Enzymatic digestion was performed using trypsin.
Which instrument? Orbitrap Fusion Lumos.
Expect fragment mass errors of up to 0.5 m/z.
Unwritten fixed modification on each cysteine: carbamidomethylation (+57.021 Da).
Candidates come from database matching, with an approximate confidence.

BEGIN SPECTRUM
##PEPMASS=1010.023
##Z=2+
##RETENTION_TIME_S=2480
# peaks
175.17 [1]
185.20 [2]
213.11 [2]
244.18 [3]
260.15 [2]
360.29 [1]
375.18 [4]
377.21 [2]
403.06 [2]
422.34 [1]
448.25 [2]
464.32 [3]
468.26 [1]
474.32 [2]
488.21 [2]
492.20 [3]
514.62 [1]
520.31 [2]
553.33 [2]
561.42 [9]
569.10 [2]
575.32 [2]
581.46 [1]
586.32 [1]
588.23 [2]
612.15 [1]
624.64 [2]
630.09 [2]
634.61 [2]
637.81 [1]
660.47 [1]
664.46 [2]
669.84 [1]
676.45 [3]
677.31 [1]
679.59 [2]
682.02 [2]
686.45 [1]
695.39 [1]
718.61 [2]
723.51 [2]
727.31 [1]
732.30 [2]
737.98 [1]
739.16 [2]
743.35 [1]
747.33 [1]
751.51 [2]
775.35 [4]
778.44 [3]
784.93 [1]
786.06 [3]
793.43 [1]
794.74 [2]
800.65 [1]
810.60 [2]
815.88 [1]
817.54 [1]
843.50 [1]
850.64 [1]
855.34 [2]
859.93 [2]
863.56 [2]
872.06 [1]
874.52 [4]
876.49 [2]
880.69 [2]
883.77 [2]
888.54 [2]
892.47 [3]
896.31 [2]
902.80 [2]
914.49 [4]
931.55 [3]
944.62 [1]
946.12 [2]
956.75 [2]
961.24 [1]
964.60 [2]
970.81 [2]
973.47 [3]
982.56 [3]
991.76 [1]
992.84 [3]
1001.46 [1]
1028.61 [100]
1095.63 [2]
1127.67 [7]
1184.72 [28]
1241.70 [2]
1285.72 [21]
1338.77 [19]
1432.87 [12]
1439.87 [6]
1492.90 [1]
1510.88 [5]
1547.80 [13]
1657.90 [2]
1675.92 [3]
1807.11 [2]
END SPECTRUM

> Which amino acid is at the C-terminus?
Arginine (R)

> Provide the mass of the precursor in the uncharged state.
2018.031 Da, i.e. (m/z − 1.00728) × 2.

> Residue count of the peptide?
Number of residues: 19.

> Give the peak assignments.
mz,ion
561.42,y5
676.45,y6 +D
775.35,y7 +V
931.55,y9 +GV
1028.61,y10 +P
1184.72,y12 +GV
1285.72,y13 +T
1432.87,y14 +F
1547.80,y15 +D
1675.92,y16 +Q
213.11,b2 +VL
892.47,b8
914.49,y9-17
973.47,b9-18
677.31,y6 M+1

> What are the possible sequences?
VLMQDFTGVPGVVDLAAMR, probability 99%

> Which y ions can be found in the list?
y5, y6, y7, y9, y10, y12, y13, y14, y15 and y16.